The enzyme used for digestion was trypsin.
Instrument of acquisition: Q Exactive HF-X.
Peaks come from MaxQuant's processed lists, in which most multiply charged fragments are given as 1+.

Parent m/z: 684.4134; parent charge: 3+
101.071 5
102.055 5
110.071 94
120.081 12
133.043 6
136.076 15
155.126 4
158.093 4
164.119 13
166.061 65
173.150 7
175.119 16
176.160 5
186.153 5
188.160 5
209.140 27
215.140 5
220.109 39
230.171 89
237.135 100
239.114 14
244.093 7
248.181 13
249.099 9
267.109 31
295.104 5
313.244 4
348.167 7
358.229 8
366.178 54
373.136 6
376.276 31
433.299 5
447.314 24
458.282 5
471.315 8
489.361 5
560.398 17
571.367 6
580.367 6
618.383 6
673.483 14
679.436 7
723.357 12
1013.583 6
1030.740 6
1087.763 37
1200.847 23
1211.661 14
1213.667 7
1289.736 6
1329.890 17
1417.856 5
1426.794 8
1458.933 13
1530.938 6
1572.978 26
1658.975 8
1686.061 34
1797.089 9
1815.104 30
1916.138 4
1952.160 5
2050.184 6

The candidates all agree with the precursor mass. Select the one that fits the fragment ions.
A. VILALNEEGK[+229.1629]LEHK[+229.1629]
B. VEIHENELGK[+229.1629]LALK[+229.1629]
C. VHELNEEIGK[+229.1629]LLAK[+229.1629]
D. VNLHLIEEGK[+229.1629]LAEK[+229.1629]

Choose C, VHELNEEIGK[+229.1629]LLAK[+229.1629]. b and y ion matches: 2 for A, 10 for B, 15 for C and 2 for D.

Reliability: secure
Peak labels:
102.055,imm E
110.071,imm H
209.140,a2
230.171,intact tag
237.135,b2
239.114,internal HE-CO
244.093,internal NE
249.099,internal HE-H2O
267.109,internal HE
348.167,b3-H2O
366.178,b3
373.136,internal NEE
376.276,y1
447.314,y2
560.398,y3
673.483,y4
1030.740,y5
1087.763,y6
1200.847,y7
1329.890,y8
1458.933,y9
1572.978,y10
1686.061,y11
1797.089,y12-H2O
1815.104,y12
1952.160,y13